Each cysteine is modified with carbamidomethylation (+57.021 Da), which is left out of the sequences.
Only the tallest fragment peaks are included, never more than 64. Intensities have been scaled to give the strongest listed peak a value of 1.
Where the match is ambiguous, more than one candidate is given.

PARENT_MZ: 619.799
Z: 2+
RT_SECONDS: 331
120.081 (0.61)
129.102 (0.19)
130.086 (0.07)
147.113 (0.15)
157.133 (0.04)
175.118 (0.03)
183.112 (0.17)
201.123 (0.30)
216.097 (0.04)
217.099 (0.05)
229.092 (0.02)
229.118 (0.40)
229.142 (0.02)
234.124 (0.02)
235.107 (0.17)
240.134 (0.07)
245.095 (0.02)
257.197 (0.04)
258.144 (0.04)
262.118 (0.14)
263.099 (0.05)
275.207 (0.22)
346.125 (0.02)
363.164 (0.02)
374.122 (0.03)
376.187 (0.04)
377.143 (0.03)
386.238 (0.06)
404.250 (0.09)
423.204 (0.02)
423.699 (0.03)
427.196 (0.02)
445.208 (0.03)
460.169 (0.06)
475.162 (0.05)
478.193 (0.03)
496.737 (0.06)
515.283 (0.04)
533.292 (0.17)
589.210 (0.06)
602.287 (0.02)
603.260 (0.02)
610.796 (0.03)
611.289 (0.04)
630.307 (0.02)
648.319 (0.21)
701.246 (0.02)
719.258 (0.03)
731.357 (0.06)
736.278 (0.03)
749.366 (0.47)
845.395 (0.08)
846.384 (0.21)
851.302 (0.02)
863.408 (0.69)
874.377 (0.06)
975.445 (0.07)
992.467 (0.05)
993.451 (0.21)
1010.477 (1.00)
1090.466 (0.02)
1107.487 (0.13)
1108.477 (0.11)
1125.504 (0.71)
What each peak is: 147.11 (y1) | 275.21 (y2) | 404.25 (y3) | 533.29 (y4) | 648.32 (y5) | 749.37 (y6) | 863.41 (y7) | 1010.48 (y8) | 1125.50 (y9) | 229.12 (b2) | 376.19 (b3) | 129.10 (y1-H2O) | 130.09 (y1-NH3) | 257.20 (y2-H2O) | 386.24 (y3-H2O) | 515.28 (y4-H2O) | 630.31 (y5-H2O) | 731.36 (y6-H2O) | 845.40 (y7-H2O) | 846.38 (y7-NH3) | 423.20 (y7-H2O²⁺) | 423.70 (y7-NH3²⁺) | 992.47 (y8-H2O) | 993.45 (y8-NH3) | 496.74 (y8-H2O²⁺) | 1107.49 (y9-H2O) | 1108.48 (y9-NH3) | 201.12 (a2) | 610.80 (parent-H2O²⁺) | 611.29 (parent-NH3²⁺) | 216.10 (internal NT) | 234.12 (internal FN-CO) | 240.13 (internal EK-H2O) | 258.14 (internal EK) | 262.12 (internal FN) | 346.13 (internal TDE) | 363.16 (internal FNT) | 374.12 (internal DEE) | 377.14 (internal DFN) | 460.17 (internal NTDE) | 475.16 (internal TDEE) | 478.19 (internal DFNT) | 120.08 (immonium F)
Best hit: LDFNTDEEKK - secure, 99%
Mods: none
Molecular formula: C53H83N13O21
Backbone bonds with an ion: 9 of 9
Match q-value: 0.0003

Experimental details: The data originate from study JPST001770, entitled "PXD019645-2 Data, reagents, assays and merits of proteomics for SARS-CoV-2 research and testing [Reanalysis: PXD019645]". Enzyme: trypsin. The peptides were measured on Orbitrap Fusion Lumos.